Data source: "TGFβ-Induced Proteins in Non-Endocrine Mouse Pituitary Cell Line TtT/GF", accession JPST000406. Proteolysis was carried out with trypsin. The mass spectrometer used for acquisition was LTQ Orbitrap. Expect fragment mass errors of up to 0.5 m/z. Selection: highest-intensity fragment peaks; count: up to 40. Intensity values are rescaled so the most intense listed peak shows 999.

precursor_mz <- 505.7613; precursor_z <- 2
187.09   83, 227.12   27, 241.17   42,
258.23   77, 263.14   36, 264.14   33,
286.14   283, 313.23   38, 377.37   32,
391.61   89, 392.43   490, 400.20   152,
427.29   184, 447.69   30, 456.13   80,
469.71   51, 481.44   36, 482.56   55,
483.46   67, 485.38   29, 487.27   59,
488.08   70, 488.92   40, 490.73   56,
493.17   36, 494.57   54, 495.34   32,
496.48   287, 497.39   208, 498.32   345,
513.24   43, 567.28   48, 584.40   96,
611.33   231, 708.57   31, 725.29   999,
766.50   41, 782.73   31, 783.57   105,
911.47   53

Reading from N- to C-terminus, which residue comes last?
Lysine, symbol K.

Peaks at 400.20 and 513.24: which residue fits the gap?
The separation is 113.04, consistent with leucine or isoleucine (L/I) at residue mass 113.08.

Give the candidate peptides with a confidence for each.
VWNLANC[Carbamidomethyl]K[Label:13C(6)] (prob. 0.99)

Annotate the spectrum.
258.23 (a2) | 286.14 (b2) | 313.23 (y2) | 400.20 (b3) | 427.29 (y3) | 456.13 (y7²⁺) | 485.38 (a4) | 498.32 (y4) | 513.24 (b4) | 567.28 (b5-NH3) | 584.40 (b5) | 611.33 (y5) | 725.29 (y6) | 911.47 (y7)